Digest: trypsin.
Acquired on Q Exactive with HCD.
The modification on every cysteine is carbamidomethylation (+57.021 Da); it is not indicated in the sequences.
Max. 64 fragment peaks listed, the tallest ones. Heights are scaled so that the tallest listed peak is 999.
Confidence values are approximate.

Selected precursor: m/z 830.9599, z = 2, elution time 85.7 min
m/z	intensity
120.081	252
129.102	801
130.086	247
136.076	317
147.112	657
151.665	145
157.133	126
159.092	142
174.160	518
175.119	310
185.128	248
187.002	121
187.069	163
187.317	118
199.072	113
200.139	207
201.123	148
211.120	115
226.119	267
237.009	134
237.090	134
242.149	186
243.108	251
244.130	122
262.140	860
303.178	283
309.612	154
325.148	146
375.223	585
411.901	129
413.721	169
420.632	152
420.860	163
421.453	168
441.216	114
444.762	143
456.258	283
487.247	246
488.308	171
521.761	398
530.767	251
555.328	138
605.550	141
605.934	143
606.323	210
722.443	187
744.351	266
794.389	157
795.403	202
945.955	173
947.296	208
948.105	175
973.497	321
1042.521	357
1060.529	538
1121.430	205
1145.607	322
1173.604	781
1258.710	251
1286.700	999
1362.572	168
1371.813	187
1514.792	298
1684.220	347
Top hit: ARLDVSTTESLLIDK
Posterior probability: 99%
Next best: none in contention
Formula: C71H125N19O26
Calculated mass: 1659.9043 Da
Error: +0.6 ppm
Explained intensity: 50%
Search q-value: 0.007
Measured neutral mass: 1659.905 Da
Order not shown by the fragments: A1-D4, S6-E9
Peak assignments: y1-H2O = 129.10; y1-NH3 = 130.09; y1 = 147.11; SL internal = 201.12; b2-NH3 = 211.12; y2-H2O = 244.13; y2 = 262.14; y3 = 375.22; b8-H2O++ = 413.72; b4 = 456.26; b9++ = 487.25; y4 = 488.31; b10-H2O++ = 521.76; b10++ = 530.77; b5 = 555.33; b9 = 973.50; b10-H2O = 1042.52; b10 = 1060.53; b11 = 1173.60; b12 = 1286.70; b14 = 1514.79